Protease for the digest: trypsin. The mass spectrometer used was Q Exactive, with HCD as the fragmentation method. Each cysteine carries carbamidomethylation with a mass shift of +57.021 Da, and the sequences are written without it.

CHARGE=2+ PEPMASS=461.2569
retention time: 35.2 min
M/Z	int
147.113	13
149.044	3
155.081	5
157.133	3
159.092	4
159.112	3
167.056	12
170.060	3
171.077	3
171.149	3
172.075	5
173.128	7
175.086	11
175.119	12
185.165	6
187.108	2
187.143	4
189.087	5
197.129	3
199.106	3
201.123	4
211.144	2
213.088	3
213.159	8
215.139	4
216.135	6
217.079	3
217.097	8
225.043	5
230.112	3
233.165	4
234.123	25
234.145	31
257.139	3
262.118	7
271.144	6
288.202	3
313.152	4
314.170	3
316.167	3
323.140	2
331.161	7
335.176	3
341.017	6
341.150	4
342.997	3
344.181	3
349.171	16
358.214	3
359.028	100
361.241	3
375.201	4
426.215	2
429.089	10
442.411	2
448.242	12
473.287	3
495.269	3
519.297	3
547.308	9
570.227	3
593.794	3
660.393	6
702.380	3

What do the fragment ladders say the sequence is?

With m/z 461.2569 and charge 2+, the precursor has a neutral mass of 920.499 Da.

Reading from the C-terminal end, the y series starts at water plus a proton (19.018):
y1 147.113: +128.095 = K
y2 234.145: +87.032 = S
y3 349.171: +115.026 = D
y4 448.242: +99.071 = V
y5 547.308: +99.066 = V
y6 660.393: +113.085 = L/I
Subtract the last y ion from the whole peptide (MH+): 261.11 = a gap that fits F + N (order open)

b ladder, read from the N-terminal end, beginning with a proton (1.007):
b2 262.118: +261.111 = a gap that fits F + N (order open)
b3 375.201: +113.083 = L/I

Putting the steps together: [261.111]LVVDSK. This is not a full sequence. Mass does not tell L from I, so L stands for either.

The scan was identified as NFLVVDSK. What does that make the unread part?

261.111 Da is NF, whose residues add up to 261.111.
Total: 920.497 Da calculated, 920.499 Da from the precursor.

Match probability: 99%
Assignments: 147.11 [y1]; 216.14 [y2-H2O]; 234.12 [a2]; 234.15 [y2]; 262.12 [b2]; 314.17 [int(VVD)]; 331.16 [y3-H2O]; 349.17 [y3]; 375.20 [b3]; 448.24 [y4]; 547.31 [y5]; 660.39 [y6]